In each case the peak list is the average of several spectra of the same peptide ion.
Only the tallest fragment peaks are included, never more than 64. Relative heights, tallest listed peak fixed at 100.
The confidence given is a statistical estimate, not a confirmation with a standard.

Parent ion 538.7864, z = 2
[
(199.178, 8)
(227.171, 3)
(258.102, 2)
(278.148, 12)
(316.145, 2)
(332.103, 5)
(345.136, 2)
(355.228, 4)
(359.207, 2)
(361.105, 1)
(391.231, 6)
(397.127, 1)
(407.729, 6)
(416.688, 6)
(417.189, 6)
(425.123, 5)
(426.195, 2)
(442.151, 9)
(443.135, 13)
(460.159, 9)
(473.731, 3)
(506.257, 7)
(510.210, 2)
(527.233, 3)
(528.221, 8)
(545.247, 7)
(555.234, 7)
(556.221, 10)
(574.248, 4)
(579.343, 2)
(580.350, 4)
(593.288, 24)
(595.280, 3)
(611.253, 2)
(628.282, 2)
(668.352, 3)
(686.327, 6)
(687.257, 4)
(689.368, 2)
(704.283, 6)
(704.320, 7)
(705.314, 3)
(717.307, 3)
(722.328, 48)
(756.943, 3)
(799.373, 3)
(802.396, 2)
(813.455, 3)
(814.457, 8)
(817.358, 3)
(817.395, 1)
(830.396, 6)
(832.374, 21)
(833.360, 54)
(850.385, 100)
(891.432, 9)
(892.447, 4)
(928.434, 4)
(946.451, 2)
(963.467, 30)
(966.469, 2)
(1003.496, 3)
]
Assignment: IIQESDIMK - 0.99
Mods: none | Chemical formula: C46H81N11O16S | Theoretical neutral mass: 1075.5583 Da | Share of listed intensity explained: 69% | Cleavages seen: 7 of 8
Assigned peaks: 199.18 (a2), 227.17 (b2), 258.10 (int QE), 278.15 (y2), 316.15 (int SDI), 332.10 (int ESD), 345.14 (int QES), 355.23 (b3), 391.23 (y3), 416.69 (y7-H2O^2), 417.19 (y7-H2O^2+i), 460.16 (int QESD), 506.26 (y4), 593.29 (y5), 686.33 (b6), 704.32 (y6-H2O), 705.31 (y6-H2O+i), 722.33 (y6), 832.37 (y7-H2O), 833.36 (y7-NH3), 850.39 (y7), 963.47 (y8)

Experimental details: The sample analysed here came from Zea mays. Fragmentation was done with CID.